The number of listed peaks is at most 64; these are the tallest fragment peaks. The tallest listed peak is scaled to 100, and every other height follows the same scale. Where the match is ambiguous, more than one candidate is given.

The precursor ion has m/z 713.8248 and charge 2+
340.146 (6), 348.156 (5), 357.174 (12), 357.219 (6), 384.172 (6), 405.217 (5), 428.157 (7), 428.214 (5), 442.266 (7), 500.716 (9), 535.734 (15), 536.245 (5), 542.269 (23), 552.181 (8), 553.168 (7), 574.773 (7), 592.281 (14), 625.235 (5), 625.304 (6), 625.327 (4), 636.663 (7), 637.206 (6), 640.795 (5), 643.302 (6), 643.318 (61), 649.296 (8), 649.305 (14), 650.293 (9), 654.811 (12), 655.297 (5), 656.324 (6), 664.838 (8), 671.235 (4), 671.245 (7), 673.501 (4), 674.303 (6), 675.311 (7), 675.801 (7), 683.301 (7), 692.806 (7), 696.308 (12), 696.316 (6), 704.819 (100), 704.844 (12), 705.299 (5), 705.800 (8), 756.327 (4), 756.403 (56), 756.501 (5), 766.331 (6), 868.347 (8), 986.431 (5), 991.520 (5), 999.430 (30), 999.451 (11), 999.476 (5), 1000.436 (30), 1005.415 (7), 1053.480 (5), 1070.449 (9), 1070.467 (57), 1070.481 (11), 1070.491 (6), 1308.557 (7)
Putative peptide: ENIAY[+79.9663]LTHTER
Certainty: 99%
Close rivals: -
Protein match: Tuftelin-interacting protein 11 (TFIP11, Q9UBB9) | Protein positions: 729-739 | Precursor neutral mass: 1425.635 Da | Order taken from the database: H8-R11
Fragment ions:
340.146 6 b3-17
348.156 5 ?
357.174 12 b3
357.219 6 ?
384.172 6 ?
405.217 5 ?
428.157 7 int. IAY[+79.9663]
428.214 5 b4
442.266 7 ?
500.716 9 ?
535.734 15 y8(2+)
536.245 5 ?
542.269 23 y4
552.181 8 ?
553.168 7 ?
574.773 7 ?
592.281 14 y9(2+)
625.235 5 ?
625.304 6 y5-18
625.327 4 ?
636.663 7 ?
637.206 6 ?
640.795 5 y10-17(2+)
643.302 6 ?
643.318 61 y5
649.296 8 ?
649.305 14 y10(2+)
650.293 9 ?
654.811 12 ?
655.297 5 ?
656.324 6 ?
664.838 8 prec-98(2+)
671.235 4 ?
671.245 7 b5
673.501 4 ?
674.303 6 ?
675.311 7 ?
675.801 7 ?
683.301 7 ?
692.806 7 ?
696.308 12 ?
696.316 6 ?
704.819 100 prec-18(2+)
704.844 12 ?
705.299 5 prec-17(2+)
705.800 8 prec-17(2+) 13C
756.327 4 ?
756.403 56 y6
756.501 5 ?
766.331 6 ?
868.347 8 b7-17
986.431 5 ?
991.520 5 ?
999.430 30 y7
999.451 11 ?
999.476 5 ?
1000.436 30 y7 13C
1005.415 7 b8-17
1053.480 5 ?
1070.449 9 ?
1070.467 57 y8
1070.481 11 ?
1070.491 6 ?
1308.557 7 ?

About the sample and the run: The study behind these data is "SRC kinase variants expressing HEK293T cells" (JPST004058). The material is from Homo sapiens. The sample: strain: HEK293T; material: cell lysate; extract: TiO2 phosphopeptide enrichment. Digestion of the proteins employed trypsin.